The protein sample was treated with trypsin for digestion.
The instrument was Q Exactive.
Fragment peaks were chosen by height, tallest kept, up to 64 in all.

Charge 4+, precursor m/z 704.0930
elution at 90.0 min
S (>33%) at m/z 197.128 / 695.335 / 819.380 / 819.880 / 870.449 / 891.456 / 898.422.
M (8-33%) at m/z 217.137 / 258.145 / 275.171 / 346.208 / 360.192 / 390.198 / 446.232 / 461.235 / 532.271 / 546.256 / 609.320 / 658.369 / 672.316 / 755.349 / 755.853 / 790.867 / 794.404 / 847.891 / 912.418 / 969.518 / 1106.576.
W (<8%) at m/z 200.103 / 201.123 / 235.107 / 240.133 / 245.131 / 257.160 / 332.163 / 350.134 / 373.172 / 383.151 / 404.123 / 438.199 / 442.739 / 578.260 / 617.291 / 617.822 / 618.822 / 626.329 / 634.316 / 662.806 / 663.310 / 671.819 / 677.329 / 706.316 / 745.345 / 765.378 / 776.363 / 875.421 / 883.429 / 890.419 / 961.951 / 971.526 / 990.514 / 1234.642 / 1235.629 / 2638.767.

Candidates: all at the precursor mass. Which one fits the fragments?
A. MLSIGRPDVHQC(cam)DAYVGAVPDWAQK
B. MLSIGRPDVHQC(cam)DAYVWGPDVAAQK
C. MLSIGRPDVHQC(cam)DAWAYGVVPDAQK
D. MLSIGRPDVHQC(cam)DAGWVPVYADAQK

(D)

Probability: 99%
Marked peaks: {"y8": 891.456, "y6": 695.335, "b15^2+i": 819.880, "b15^2": 819.380, "b8": 870.449, "internal-VP": 197.128, "y8^2": 446.232, "y3": 346.208, "b10": 1106.576, "y7": 794.404, "a2": 217.137, "b14^2": 790.867, "y5": 532.271, "y4": 461.235, "b13^2+i": 755.853, "internal-PVYAD": 546.256, "b16^2": 912.418, "y2": 275.171, "b6": 658.369, "b13^2": 755.349, "internal-PVY": 360.192, "b9": 969.518, "y2-NH3": 258.145, "b11": 1234.642, "b17^2": 961.951, "internal-QC(cam)D": 404.123, "internal-YAD": 350.134, "internal-PVYADA": 617.291, "internal-LS": 201.123, "b2": 245.131, "internal-AQ": 200.103, "internal-YA": 235.107, "b3": 332.163, "y2-H2O": 257.160, "y6-H2O": 677.329, "b11^2": 617.822}